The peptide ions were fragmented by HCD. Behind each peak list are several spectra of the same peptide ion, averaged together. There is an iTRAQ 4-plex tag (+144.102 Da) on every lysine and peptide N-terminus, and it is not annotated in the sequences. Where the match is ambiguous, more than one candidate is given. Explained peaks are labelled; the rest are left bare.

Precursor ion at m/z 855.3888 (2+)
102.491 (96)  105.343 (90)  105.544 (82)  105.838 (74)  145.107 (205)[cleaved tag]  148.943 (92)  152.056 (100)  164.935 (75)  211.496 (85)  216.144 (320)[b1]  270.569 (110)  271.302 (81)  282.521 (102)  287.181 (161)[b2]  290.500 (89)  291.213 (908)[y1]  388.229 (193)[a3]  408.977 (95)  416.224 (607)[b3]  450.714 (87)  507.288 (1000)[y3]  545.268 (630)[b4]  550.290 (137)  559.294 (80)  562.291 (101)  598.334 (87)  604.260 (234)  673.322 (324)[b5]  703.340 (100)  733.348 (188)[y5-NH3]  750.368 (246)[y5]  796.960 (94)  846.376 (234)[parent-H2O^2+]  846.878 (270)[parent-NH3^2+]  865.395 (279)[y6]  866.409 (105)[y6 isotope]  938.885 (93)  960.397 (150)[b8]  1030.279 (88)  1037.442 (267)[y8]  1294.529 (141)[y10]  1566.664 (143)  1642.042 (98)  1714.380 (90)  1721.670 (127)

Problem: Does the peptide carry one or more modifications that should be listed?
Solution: No, there is none to report.

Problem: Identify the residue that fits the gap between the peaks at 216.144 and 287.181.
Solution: The distance between the peaks is 71.037, which fits the residue mass of alanine (A), 71.037.

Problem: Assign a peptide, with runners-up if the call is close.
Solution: AAEEQGDDQDSEK (very strong, 99%)

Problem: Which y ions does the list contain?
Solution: y1, y3, y5, y6, y8 and y10.